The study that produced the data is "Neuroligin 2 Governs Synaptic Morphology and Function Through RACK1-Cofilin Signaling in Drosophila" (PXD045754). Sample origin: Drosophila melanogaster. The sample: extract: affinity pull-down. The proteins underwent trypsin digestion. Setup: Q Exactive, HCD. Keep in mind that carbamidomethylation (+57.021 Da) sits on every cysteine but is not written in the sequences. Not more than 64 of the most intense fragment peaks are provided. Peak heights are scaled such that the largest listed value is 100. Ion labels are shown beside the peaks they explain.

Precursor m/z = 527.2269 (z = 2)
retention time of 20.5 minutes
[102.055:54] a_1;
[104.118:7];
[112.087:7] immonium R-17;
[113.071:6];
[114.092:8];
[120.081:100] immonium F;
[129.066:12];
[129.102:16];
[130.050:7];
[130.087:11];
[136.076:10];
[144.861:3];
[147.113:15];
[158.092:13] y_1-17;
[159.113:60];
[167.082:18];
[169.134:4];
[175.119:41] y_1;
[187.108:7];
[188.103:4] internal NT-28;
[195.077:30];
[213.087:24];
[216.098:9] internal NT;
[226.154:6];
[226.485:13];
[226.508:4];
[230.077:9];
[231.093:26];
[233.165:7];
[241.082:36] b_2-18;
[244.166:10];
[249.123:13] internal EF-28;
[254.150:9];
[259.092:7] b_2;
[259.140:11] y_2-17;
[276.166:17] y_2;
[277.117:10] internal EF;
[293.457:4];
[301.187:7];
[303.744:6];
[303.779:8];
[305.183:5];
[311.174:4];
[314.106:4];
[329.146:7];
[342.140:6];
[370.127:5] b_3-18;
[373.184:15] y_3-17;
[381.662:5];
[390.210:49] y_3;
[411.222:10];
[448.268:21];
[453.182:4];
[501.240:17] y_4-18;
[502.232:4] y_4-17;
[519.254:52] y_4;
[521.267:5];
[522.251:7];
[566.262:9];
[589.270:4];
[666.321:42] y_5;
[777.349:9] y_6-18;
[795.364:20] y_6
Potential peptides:
* EEEFENTR, probability 0.99
Mods: none | Precursor mass error: -1.7 ppm | Intensity explained: 55% | Cleavages seen: 6 of 7 | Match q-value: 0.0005 | Measured neutral mass: 1052.439 Da | Stretches of unproven order: none